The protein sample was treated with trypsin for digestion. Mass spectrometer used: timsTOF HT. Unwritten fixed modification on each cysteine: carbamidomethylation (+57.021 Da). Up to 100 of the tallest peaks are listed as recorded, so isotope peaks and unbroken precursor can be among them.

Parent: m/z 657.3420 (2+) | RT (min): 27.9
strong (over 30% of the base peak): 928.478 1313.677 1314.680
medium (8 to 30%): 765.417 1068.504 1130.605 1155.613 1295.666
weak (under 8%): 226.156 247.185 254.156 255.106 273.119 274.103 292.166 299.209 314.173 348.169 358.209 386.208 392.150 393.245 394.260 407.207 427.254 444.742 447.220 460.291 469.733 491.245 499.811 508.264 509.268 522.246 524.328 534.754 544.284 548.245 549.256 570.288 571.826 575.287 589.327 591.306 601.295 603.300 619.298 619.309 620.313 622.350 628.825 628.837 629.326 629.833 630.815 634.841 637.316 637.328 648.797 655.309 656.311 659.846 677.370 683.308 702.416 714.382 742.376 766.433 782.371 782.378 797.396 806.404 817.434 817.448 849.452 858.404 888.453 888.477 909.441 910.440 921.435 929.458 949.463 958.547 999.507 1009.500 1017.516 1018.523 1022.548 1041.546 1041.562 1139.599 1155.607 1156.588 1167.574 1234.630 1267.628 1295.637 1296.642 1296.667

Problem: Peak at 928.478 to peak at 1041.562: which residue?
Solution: It works out to 113.084, which fits leucine or isoleucine (L/I) (residue mass 113.084).

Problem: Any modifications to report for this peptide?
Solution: The answer is no.

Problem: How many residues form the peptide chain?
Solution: It has 11 residues.

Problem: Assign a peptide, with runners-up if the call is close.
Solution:
- GTNIYKEDFVK | near certain

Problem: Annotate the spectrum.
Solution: precursor 1313.677, precursor M+1 1314.680, y7 928.478, y6 765.417, b9 1068.504, y3 393.245, y8 1041.562, y5 637.316, b10 1167.574, b8 921.435, a4 358.209, b5 549.256, b3 273.119, y10^2 628.825, b3-H2O 255.106, y9 1155.607, y10-NH3^2 620.313, b7 806.404, b9^2 534.754, y5-H2O 619.309, y10^2 M+1 629.326, b10-H2O^2 575.287, y4-NH3 491.245, b6 677.370, b4 386.208
Further peaks fit a co-eluting peptide: ALIEADIEGQKK (2+, m/z 657.87): b4 427.254, y4 460.291, y5 589.327, y6 702.416, y8 888.477, y9 1017.516, y10 1130.605